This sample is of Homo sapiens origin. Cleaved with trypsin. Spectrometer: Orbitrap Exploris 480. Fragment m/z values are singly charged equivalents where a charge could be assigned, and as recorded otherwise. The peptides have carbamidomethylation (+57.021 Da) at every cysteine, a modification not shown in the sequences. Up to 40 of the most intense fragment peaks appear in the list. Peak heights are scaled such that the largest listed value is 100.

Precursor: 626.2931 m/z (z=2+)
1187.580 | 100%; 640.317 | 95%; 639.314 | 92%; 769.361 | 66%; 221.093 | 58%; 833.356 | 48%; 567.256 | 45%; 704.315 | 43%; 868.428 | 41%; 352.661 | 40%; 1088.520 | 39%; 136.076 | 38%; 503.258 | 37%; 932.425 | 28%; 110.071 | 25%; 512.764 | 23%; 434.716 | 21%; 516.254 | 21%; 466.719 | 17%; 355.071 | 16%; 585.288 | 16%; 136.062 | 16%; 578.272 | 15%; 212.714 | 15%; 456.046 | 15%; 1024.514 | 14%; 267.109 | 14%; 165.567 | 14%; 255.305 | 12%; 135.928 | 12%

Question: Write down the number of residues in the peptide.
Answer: The peptide is 11 residues long.

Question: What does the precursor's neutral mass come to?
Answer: 1250.572 Da, from (m/z − 1.00728) × 2.

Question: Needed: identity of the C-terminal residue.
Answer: R, that is, arginine.

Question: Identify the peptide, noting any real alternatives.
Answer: YGVVEHSGTM[Oxidation]R, 99%

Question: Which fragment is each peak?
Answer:
| m/z | ion |
|---|---|
| 567.256 | y5 |
| 704.315 | y6 |
| 352.661 | y6++ |
| 833.356 | y7 |
| 932.425 | y8 |
| 466.719 | y8++ |
| 516.254 | y9++ |
| 1088.520 | y10 |
| 221.093 | b2 |
| 503.258 | y5-CH4SO |
| 640.317 | y6-CH4SO |
| 769.361 | y7-CH4SO |
| 868.428 | y8-CH4SO |
| 434.716 | y8-CH4SO++ |
| 1024.514 | y10-CH4SO |
| 110.071 | immonium H |
| 136.076 | immonium Y |

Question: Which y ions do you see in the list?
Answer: y5, y6, y7, y8, y9 and y10.

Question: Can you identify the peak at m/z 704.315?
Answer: m/z 704.315 is labelled y6, which refers to the last 6 residues (HSGTMR), charge 1+.

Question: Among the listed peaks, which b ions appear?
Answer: b2.

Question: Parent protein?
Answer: Ubiquitin carboxyl-terminal hydrolase 16 (USP16, Q9Y5T5), residues 745 to 755.